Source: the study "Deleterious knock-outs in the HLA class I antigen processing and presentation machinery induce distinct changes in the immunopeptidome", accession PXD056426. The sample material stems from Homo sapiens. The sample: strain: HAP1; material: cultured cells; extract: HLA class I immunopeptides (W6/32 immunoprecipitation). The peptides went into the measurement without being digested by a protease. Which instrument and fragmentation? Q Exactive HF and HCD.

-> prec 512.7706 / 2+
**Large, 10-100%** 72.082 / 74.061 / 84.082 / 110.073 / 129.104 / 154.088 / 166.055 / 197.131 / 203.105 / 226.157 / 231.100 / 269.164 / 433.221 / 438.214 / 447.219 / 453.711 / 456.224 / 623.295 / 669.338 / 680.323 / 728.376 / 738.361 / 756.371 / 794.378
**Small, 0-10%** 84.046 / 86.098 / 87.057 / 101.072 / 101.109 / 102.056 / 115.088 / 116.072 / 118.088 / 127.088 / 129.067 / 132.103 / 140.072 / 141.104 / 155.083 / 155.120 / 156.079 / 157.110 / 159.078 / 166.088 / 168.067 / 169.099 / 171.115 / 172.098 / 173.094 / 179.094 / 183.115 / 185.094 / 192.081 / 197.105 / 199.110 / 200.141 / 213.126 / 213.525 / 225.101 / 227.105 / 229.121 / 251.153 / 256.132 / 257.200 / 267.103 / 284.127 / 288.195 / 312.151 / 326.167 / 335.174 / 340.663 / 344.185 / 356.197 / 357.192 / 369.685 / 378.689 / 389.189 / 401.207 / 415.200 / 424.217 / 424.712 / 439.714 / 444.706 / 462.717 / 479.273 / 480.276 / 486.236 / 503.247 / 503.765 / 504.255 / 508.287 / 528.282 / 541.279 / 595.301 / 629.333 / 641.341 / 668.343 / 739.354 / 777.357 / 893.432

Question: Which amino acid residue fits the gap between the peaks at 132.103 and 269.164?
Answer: The residue mass of histidine (H) is 137.059, which matches the gap of 137.061.

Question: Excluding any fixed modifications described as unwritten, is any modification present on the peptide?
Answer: Modifications to report: none.

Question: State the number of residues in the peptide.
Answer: 9 residues in total.

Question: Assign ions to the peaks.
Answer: 132.10 [y1 +L], 269.16 [y2 +H], 356.20 [y3 +S], 668.34 [y6 +PSQ], 357.19 [b3 +REA], 541.28 [b5 +PS], 669.34 [b6 +Q], 335.17 [b6^2], 756.37 [b7 +S], 378.69 [b7^2], 893.43 [b8 +H], 447.22 [b8^2], 251.15 [y2-H2O], 326.17 [b6-H2O^2], 738.36 [b7-H2O], 369.69 [b7-H2O^2], 438.21 [b8-H2O^2], 641.34 [a6], 728.38 [a7], 503.77 [parent-H2O^2], 504.26 [parent-NH3^2], 256.13 [internal-APS], 84.05 [Imm-E-H2O], 86.10 [Imm-L/I], 101.07 [Imm-Q], 102.06 [Imm-E], 110.07 [Imm-H], 739.35 [b7-H2O isotope]

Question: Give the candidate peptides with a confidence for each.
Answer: {"REAPSQSHL": "firm, 99%"}

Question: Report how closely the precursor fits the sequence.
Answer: The m/z calculates to 512.7622, so the error is +16.5 ppm.